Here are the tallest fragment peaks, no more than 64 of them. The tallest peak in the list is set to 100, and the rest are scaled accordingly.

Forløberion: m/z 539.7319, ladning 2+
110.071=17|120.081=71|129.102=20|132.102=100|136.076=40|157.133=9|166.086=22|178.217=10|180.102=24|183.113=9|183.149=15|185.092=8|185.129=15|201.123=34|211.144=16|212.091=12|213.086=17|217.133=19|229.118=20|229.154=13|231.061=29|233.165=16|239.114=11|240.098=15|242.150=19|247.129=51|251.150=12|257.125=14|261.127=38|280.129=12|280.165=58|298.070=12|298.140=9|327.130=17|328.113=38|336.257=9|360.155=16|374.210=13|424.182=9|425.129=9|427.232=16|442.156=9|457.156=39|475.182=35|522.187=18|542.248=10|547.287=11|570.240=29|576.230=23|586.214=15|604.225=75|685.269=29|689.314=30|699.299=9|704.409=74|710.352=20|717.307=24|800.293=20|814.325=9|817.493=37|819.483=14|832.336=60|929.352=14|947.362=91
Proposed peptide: FPDDELDDL
Probability: 0.90
Other candidates: PFDDELDDL [0.05]
Two adjacent residues could be the other way round.
Modifications: none | Formula: C47H67N9O20 | Calculated monoisotopic mass: 1077.4502 Da | Backbone bonds with an ion: 6 of 8 | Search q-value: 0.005 | Observed mass: 1077.449 Da | Residues whose order the peaks leave open: F1-D3
Interpreted peaks (top candidate):
110.071=17 = unassigned|120.081=71 = Imm-F|129.102=20 = unassigned|132.102=100 = y1|136.076=40 = unassigned|157.133=9 = unassigned|166.086=22 = unassigned|178.217=10 = unassigned|180.102=24 = unassigned|183.113=9 = unassigned|183.149=15 = unassigned|185.092=8 = unassigned|185.129=15 = unassigned|201.123=34 = unassigned|211.144=16 = unassigned|212.091=12 = unassigned|213.086=17 = unassigned|217.133=19 = a2|229.118=20 = y2-H2O|229.154=13 = unassigned|231.061=29 = unassigned|233.165=16 = unassigned|239.114=11 = unassigned|240.098=15 = unassigned|242.150=19 = unassigned|247.129=51 = y2|251.150=12 = unassigned|257.125=14 = unassigned|261.127=38 = unassigned|280.129=12 = unassigned|280.165=58 = unassigned|298.070=12 = unassigned|298.140=9 = unassigned|327.130=17 = unassigned|328.113=38 = int. PDD|336.257=9 = unassigned|360.155=16 = b3|374.210=13 = unassigned|424.182=9 = unassigned|425.129=9 = unassigned|427.232=16 = unassigned|442.156=9 = unassigned|457.156=39 = int. PDDE|475.182=35 = b4|522.187=18 = unassigned|542.248=10 = unassigned|547.287=11 = unassigned|570.240=29 = int. PDDEL|576.230=23 = a5|586.214=15 = b5-H2O|604.225=75 = b5|685.269=29 = int. PDDELD|689.314=30 = a6|699.299=9 = b6-H2O|704.409=74 = unassigned|710.352=20 = unassigned|717.307=24 = b6|800.293=20 = unassigned|814.325=9 = b7-H2O|817.493=37 = unassigned|819.483=14 = unassigned|832.336=60 = b7|929.352=14 = b8-H2O|947.362=91 = b8

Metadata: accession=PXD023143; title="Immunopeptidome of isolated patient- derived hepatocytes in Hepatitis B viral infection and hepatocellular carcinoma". This sample is of Homo sapiens origin. Protease treatment was omitted before the peptides were measured. The instrument was Orbitrap Fusion Lumos, and the fragmentation method was HCD.